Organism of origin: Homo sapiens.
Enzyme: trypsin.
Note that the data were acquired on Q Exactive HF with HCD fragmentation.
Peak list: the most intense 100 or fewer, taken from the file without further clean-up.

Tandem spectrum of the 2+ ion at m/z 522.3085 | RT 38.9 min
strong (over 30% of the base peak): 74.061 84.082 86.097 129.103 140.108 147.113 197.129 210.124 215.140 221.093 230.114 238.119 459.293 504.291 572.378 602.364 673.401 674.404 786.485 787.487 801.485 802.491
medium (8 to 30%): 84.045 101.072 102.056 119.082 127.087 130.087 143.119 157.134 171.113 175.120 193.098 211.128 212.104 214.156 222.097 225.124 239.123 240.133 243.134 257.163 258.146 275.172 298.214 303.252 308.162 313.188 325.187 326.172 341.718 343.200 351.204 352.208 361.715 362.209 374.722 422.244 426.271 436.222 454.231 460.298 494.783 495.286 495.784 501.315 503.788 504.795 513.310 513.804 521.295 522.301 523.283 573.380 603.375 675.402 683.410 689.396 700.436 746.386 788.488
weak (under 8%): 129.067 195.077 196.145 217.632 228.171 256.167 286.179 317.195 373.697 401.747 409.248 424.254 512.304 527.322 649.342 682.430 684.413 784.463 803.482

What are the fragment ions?
a2	215.140
y3	459.293
y4	572.378
y6	801.485
imm L/I	86.097
imm K-NH3	84.082
imm T	74.061
y1-H2O	129.103
y1	147.113
y6 isotope	802.491
y5-NH3	683.410
imm E-H2O	84.045
y5	700.436
y2	275.172
b3-H2O	326.172
b2	243.134
b2-H2O	225.124
y2-NH3	258.146
imm Q	101.072
a1	102.056
y1-NH3	130.087
b4-H2O	454.231
y2-H2O	257.163
int(LTQ)	343.200
int(LTQ-H2O)	325.187
y4 isotope	573.380
int(QIK[Propionyl])	426.271
y3 isotope	460.298
precursor-H2O²⁺	513.310
y5-NH3 isotope	684.413
int(TQIK[Propionyl])	527.322
y6-NH3	784.463

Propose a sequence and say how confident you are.
ELTQIK[Propionyl]QK
Reliability: 0.90
Alternative assignments: none

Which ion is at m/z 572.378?
The peak at m/z 572.378 is assigned to y4, which represents the last 4 residues (IKQK), charge 1+.